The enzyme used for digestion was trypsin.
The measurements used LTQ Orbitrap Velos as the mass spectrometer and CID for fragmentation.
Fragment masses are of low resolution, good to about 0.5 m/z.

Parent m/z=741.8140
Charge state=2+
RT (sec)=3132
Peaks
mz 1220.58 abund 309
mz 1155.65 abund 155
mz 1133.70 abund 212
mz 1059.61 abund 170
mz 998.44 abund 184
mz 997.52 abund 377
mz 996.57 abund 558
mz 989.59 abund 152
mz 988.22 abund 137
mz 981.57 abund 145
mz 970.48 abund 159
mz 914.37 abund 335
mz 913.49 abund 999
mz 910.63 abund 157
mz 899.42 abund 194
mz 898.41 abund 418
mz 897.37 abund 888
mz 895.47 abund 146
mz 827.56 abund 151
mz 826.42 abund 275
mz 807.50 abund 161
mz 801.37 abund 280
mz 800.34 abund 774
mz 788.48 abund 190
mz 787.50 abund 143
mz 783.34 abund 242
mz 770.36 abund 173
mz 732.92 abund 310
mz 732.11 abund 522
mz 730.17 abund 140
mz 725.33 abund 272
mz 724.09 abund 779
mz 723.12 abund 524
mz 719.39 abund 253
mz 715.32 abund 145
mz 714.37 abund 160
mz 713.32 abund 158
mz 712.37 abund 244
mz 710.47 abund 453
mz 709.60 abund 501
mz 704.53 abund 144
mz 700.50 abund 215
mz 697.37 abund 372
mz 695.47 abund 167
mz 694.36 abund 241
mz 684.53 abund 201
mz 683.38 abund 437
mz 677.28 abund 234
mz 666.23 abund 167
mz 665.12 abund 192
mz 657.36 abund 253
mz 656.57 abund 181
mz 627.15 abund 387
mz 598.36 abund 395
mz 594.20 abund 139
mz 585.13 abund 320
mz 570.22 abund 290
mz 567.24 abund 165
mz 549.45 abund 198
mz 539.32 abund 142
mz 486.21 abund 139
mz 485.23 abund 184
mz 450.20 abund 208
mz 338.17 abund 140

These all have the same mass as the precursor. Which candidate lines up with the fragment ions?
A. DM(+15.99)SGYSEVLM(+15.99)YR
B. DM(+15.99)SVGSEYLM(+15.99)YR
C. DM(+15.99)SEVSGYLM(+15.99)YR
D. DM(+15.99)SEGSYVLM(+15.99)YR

Answer: A

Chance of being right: 0.99
Annotated peaks:
338.17	y2 +YR
485.23	y3 +M(+15.99)
598.36	y4 +L
697.37	y5 +V
826.42	y6 +E
913.49	y7 +S
1133.70	y9 +GY
1220.58	y10 +S
570.22	b5
657.36	b6 +S
895.47	y7-H2O
970.48	a9
827.56	y6 13C
914.37	y7 13C